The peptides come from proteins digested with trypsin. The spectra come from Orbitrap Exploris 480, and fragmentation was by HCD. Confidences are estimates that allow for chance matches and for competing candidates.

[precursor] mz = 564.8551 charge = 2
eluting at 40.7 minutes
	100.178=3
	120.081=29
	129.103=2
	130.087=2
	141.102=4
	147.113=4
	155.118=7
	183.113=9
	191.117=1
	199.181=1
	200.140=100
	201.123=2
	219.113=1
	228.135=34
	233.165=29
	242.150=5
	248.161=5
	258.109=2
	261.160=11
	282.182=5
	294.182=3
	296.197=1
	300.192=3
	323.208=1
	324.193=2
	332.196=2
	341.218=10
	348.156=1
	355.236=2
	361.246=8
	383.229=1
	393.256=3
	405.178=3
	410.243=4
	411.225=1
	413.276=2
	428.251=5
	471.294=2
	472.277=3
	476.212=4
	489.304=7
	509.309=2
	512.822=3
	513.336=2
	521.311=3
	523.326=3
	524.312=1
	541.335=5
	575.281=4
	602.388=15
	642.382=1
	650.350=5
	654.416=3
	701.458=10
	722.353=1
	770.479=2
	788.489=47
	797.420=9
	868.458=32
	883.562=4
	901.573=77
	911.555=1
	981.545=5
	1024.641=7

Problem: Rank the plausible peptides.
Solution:
- NILSVLQLTK - 99%

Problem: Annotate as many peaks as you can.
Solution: 147.11 y(1); 248.16 y(2); 361.25 y(3); 489.30 y(4); 602.39 y(5); 701.46 y(6); 788.49 y(7); 901.57 y(8); 228.14 b(2); 341.22 b(3); 428.25 b(4); 129.10 y(1)-18; 130.09 y(1)-17; 471.29 y(4)-18; 472.28 y(4)-17; 770.48 y(7)-18; 883.56 y(8)-18; 323.21 b(3)-18; 324.19 b(3)-17; 410.24 b(4)-18; 411.23 b(4)-17; 509.31 b(5)-18; 200.14 a(2); 183.11 int(LS-18); 201.12 int(LS); 242.15 int(LQ); 282.18 int(LSV-18); 300.19 int(LSV); 355.24 int(LQL); 413.28 int(ILSV)
Likely co-fragmented peptide: FLAFEQVFK, charge 2, m/z 564.81; its peaks: 261.16 b(2); 294.18 y(2); 332.20 b(3); 521.31 y(4); 650.35 y(5); 797.42 y(6); 868.46 y(7); 981.55 y(8)